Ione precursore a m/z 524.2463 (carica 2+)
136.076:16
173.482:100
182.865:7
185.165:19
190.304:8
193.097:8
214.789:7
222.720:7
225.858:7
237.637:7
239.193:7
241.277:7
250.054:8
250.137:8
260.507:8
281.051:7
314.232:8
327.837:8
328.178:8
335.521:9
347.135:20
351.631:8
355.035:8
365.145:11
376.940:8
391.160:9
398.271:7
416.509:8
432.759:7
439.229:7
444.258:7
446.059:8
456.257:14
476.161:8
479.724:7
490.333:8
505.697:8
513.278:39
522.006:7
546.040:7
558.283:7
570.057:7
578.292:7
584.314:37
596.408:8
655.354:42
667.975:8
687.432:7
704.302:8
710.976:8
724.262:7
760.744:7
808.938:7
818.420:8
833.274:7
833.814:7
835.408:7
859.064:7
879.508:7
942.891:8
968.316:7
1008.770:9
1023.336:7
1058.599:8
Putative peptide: GDGYAAGPPSR - 0.99
Elemental formula: C44H66N14O16
Theoretical neutral mass: 1046.4781 Da
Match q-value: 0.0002
Peak identities: [(655.354, "y7"), (513.278, "y5"), (584.314, "y6"), (136.076, "immonium Y"), (456.257, "y4"), (818.420, "y8"), (328.178, "y7²⁺"), (439.229, "y4-NH3")]

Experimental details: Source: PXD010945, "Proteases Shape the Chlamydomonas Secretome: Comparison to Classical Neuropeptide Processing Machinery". organism=Chlamydomonas reinhardtii. Soluble mating secretome separated by SDS-PAGE, gel slices in-gel digested with trypsin; nanoUPLC C18 reversed-phase, 3-35% acetonitrile gradient, Orbitrap Fusion DDA; Mascot search. Sample details: material: soluble secretome of mating gametes; extract: SDS-PAGE gel slice, tryptic digest. Protein digestion was performed with trypsin. Instrument and fragmentation method: Orbitrap Fusion, HCD.